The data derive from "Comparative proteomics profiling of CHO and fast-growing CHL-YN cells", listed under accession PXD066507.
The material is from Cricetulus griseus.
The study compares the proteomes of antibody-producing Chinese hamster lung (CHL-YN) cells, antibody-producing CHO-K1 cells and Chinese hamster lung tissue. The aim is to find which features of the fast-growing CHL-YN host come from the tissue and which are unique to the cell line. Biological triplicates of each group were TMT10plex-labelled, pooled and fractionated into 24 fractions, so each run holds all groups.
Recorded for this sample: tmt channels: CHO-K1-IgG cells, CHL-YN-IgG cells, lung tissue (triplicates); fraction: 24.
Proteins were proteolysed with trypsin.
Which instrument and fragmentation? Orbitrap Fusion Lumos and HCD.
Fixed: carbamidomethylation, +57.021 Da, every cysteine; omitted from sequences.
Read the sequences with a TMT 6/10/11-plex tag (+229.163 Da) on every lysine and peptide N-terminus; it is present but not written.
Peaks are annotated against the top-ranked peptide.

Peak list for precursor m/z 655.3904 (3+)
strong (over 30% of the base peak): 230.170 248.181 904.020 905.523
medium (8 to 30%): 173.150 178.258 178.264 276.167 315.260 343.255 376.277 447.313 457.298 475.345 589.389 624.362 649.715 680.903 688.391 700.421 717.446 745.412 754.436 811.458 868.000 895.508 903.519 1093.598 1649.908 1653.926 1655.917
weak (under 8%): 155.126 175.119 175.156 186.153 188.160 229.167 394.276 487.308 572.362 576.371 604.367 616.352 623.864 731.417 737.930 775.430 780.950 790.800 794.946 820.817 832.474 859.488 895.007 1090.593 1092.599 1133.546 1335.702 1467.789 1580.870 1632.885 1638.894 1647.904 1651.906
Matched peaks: whole tag at 230.170 | a1 at 315.260 | b1 at 343.255 | y1 at 376.277 | b2 at 457.298 | y2 at 475.345 | y3-NH3 at 572.362 | a3 at 576.371 | y3 at 589.389 | b3 at 604.367 | b7²⁺ at 624.362 | parent-NH3³⁺ at 649.715 | y8²⁺ at 680.903 | b8²⁺ at 688.391 | y4-NH3 at 700.421 | y4 at 717.446 | b9²⁺ at 745.412 | y9²⁺ at 754.436 | b5 at 775.430 | b10²⁺ at 794.946 | y10²⁺ at 811.458 | y5 at 832.474
Best match: LNFGNKDQNVK (99%)
Elemental formula: C79[13C]12H149N20[15N]3O24
Explained intensity: 46%
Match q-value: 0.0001
Precursor neutral mass: 1963.149 Da
Order taken from the database: G4-N5